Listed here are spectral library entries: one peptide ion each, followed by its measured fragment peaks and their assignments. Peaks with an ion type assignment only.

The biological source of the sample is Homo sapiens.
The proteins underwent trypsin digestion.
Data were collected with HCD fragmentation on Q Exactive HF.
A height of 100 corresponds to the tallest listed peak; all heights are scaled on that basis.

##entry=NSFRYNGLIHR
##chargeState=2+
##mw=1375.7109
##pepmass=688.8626
    110.072=32 (imm H)
    112.087=8 (imm R-NH3)
    120.081=17 (imm F)
    174.087=9 (a2+)
    175.119=93 (y1+)
    202.082=10 (b2+)
    295.152=18 (y2-NH3+)
    312.182=15 (y2+)
    595.370=9 (y5+)
    679.859=34 (precursor-H2O++)
    680.351=100 (precursor-NH3++)
    709.412=14 (y6+)
    872.476=27 (y7+)
    952.469=14 (b8+)
    1011.552=11 (y8-NH3+)
    1037.550=17 (a9+)
    1065.549=34 (b9+)
    1158.616=11 (y9-NH3+)
    1174.614=12 (a10+)
    1202.614=43 (b10+)
ID confidence: firm, 99%

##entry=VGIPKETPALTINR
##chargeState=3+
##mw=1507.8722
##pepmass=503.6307
    129.103=88 (a2+)
    157.098=18 (b2+)
    175.119=44 (y1+)
    226.155=56 (int PK)
    272.137=22 (y2-NH3+)
    289.162=31 (y2+)
    355.196=20 (int PKE)
    392.736=19 (y7++)
    402.247=71 (y3+)
    456.245=35 (int PKET)
    571.829=18 (y10++)
    611.351=27 (y11-H2O++)
    616.379=100 (y5+)
    620.355=54 (y11++)
    624.336=58 (int PKETPA)
    687.416=56 (y6+)
    725.419=46 (b7+)
    784.468=92 (y7+)
    885.515=31 (y8+)
    893.511=46 (b9+)
    1014.558=48 (y9+)
ID confidence: firm, 99%